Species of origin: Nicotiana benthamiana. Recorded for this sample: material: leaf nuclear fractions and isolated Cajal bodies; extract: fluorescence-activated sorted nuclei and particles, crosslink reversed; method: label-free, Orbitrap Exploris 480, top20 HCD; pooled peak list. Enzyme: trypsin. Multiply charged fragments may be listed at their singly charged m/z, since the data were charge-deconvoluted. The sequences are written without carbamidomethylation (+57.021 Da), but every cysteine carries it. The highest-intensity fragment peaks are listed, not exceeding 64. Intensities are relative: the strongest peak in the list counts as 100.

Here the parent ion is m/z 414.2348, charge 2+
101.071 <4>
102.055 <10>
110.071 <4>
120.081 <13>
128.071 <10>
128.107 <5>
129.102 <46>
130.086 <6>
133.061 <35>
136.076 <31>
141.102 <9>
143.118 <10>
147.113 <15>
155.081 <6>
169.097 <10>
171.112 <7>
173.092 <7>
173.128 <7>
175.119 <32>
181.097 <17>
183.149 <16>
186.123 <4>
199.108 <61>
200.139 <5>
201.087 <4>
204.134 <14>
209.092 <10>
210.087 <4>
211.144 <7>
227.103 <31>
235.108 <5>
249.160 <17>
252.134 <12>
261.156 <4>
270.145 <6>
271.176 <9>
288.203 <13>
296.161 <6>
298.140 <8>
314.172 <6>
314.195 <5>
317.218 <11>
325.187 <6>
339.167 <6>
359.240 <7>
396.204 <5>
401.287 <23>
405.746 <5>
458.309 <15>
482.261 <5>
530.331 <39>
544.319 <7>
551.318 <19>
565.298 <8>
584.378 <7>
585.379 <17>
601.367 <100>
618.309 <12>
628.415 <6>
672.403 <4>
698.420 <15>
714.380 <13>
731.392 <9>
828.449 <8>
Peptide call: (+26)-EAAEIIR (confidence 0.85)
Modifications: an acetaldehyde adduct on the N-terminus; Calculated monoisotopic mass: 826.4549 Da; Mass error: +0.2 ppm; Matched intensity: 42%; Backbone bonds with an ion: 6 of 6; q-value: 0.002; Measured neutral mass: 826.455 Da
Marked peaks: immonium E 102.06, a1 128.07, y1 175.12, a2 199.11, b2-H2O 209.09, b2 227.10, a3 270.15, y2-NH3 271.18, y2 288.20, internal-AEI-H2O 296.16, b3 298.14, internal-AEI 314.17, y3 401.29, y4 530.33, y5 601.37, y6 672.40